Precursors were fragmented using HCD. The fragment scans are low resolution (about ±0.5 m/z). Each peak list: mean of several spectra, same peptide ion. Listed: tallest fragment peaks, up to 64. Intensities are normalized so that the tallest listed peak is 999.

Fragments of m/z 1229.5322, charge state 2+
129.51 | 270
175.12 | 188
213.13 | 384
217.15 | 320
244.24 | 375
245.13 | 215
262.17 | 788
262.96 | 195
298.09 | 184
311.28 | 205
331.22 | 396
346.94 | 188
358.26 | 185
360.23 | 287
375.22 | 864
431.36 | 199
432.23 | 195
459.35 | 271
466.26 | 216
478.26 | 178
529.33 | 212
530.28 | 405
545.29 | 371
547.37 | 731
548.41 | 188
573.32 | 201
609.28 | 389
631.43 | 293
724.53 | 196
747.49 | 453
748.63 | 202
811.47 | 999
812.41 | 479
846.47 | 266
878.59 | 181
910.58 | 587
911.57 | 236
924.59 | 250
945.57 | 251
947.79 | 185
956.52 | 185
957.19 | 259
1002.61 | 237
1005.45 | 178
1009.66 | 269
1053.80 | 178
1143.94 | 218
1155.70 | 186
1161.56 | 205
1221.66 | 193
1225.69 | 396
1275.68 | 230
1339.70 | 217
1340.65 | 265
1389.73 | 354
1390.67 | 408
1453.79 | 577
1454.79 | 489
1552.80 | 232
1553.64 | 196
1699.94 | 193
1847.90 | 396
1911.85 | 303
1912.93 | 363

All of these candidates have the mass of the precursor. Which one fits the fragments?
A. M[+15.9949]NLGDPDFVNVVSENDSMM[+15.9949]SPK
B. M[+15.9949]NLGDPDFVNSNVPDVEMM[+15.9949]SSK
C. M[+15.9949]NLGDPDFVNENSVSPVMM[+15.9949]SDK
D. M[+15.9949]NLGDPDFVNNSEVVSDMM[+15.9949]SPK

The answer is D.

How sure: probable, 90%
Also possible: M[+15.9949]NLGDPDFVNNSEVVSDM[+15.9949]MSPK (unlikely, 10%)
Fragment ions for the leading candidate: y7 811.47; b3 375.22; b2 262.17; b5 547.37; y8 910.58; y13 1453.79; y13 13C 1454.79; y7 13C 812.41; b5-NH3 530.28; y11 1225.69; y3 331.22; y5 609.28; y2 244.24; y17 13C 1912.93; y17 1911.85; y9 1009.66; y8 13C 911.57; y14 1552.80; y12 1339.70; b5-H2O 529.33; y14 13C 1553.64; y6 724.53; y15 1699.94; b5 13C 548.41; b3-NH3 358.26; y17(2+) 956.52; a8 878.59; b9 1005.45; y4 478.26